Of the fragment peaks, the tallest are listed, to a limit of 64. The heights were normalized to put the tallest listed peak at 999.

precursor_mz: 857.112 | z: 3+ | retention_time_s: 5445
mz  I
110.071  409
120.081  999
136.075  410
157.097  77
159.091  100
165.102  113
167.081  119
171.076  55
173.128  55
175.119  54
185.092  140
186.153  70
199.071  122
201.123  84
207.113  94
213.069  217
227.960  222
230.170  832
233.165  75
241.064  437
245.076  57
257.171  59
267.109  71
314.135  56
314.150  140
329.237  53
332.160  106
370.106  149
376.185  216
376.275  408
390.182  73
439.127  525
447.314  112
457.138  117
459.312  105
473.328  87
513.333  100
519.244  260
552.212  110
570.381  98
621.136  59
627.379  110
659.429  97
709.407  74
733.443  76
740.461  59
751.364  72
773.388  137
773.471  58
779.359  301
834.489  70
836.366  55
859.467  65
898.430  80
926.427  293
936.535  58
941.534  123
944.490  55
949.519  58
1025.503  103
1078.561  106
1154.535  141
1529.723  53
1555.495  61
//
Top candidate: [TMT6plex]-EC[Carbamidomethyl]PYFVELFDVGGSLNHK[TMT6plex] (confident, 99%)
Calculated mass: 2568.3088 Da | Matched intensity: 51% | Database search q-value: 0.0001 | Taxon: Drosophila melanogaster
Explained peaks:
110.07 → Imm-H
120.08 → Imm-F
136.08 → Imm-Y
230.17 → cleaved tag
257.17 → y2^2
376.19 → int. FVE
376.28 → y1
513.33 → y2
519.24 → b2
627.38 → y3
740.46 → y4
751.36 → a4
779.36 → b4
898.43 → a5
926.43 → b5
941.53 → y7
1025.50 → b6
1154.54 → b7
1529.72 → b10

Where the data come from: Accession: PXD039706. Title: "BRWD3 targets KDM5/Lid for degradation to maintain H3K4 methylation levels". Sample: Drosophila melanogaster. Recorded for this sample: material: embryos; time: 18-24 h after egg laying; extract: anti-HA immunoprecipitation; mixed conditions: BRWD3-HA IP and Oregon-R control IP, 3 replicates each. Digestion was done with trypsin. Acquired on Orbitrap Fusion with HCD.